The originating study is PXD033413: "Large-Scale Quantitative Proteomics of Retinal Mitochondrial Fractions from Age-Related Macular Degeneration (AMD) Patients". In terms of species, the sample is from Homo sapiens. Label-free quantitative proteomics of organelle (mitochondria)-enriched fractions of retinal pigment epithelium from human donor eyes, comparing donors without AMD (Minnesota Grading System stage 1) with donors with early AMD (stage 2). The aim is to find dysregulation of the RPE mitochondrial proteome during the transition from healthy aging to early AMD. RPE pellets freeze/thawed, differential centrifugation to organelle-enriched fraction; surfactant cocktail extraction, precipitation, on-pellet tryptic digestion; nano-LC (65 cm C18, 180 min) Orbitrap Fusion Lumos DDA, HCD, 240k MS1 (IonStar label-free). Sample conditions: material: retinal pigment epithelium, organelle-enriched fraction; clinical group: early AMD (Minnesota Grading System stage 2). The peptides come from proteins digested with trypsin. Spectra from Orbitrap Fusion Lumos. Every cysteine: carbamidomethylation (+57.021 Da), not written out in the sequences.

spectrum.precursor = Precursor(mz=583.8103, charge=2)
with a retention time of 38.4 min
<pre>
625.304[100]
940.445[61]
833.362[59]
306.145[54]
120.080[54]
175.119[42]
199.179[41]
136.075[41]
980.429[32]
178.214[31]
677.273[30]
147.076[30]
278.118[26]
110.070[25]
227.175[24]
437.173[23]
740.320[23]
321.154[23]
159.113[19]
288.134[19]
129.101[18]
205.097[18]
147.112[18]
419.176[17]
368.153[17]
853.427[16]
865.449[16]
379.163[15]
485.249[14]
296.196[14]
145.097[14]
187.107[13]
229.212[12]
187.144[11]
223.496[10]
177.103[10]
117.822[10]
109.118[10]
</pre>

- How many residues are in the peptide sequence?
  Residue count: 10.

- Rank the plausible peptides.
  LLSLDPSHER
Assignment confidence: 0.99

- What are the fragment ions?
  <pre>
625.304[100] y5
940.445[61] y8
833.362[59] unknown
306.145[54] unknown
120.080[54] unknown
175.119[42] y1
199.179[41] a2
136.075[41] unknown
980.429[32] unknown
178.214[31] unknown
677.273[30] unknown
147.076[30] unknown
278.118[26] unknown
110.070[25] imm H
227.175[24] b2
437.173[23] unknown
740.320[23] unknown
321.154[23] unknown
159.113[19] unknown
288.134[19] unknown
129.101[18] unknown
205.097[18] unknown
147.112[18] unknown
419.176[17] unknown
368.153[17] unknown
853.427[16] unknown
865.449[16] unknown
379.163[15] unknown
485.249[14] unknown
296.196[14] b3-H2O
145.097[14] unknown
187.107[13] unknown
229.212[12] unknown
187.144[11] unknown
223.496[10] unknown
177.103[10] unknown
117.822[10] unknown
109.118[10] unknown
</pre>